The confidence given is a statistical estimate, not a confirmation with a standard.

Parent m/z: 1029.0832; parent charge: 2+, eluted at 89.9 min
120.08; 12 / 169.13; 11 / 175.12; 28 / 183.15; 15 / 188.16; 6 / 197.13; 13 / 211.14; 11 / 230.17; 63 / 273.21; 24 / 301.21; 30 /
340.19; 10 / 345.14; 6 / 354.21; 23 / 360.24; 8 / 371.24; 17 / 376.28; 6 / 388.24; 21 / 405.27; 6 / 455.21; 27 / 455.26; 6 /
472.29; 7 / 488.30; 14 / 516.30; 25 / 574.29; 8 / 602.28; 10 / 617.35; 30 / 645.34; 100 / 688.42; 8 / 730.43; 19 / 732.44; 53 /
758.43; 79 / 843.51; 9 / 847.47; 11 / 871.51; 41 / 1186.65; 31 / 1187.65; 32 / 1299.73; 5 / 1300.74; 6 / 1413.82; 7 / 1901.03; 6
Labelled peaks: {"y1+": 175.12, "y3+": 371.24, "y4+": 472.29, "y6+": 732.44, "y7+": 847.47, "y10+": 1186.65, "y11+": 1299.73, "b1+": 301.21, "b2+": 388.24, "b3+": 516.30, "b4+": 645.34, "b5+": 758.43, "b6+": 871.51, "y3-NH3+": 354.21, "y4-NH3+": 455.26, "a1+": 273.21, "a2+": 360.24, "a3+": 488.30, "a4+": 617.35, "a5+": 730.43, "a6+": 843.51, "int(PV-CO)": 169.13, "int(IP-CO)": 183.15, "int(PV)": 197.13, "int(IP)": 211.14, "int(PIE)": 340.19, "int(SQE)": 345.14, "int(PIED)": 455.21, "int(PIEDF)": 602.28, "imm. F": 120.08, "whole tag": 230.17, "y10+ isotope": 1187.65, "y11+ isotope": 1300.74}
Interpretation: (+229.16)-ASQELIPIEDFITPVR [99%]
PTMs: a TMT 6/10/11-plex tag on the N-terminus | Molecular formula: C91[13C]4H154N21[15N]O28 | Monoisotopic mass: 2056.1407 Da | Explained intensity: 94% | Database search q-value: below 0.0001 | Neutral mass: 2056.152 Da

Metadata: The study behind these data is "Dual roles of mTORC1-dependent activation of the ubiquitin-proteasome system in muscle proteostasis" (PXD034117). Sampled organism(s): Mus musculus. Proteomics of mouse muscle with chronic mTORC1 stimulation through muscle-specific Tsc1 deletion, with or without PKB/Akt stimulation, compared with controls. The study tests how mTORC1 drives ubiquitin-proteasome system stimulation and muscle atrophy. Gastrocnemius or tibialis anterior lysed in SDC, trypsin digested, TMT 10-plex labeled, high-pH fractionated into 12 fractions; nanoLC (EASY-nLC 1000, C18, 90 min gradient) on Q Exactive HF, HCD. The peptides come from proteins digested with trypsin. Spectra were acquired on Q Exactive HF.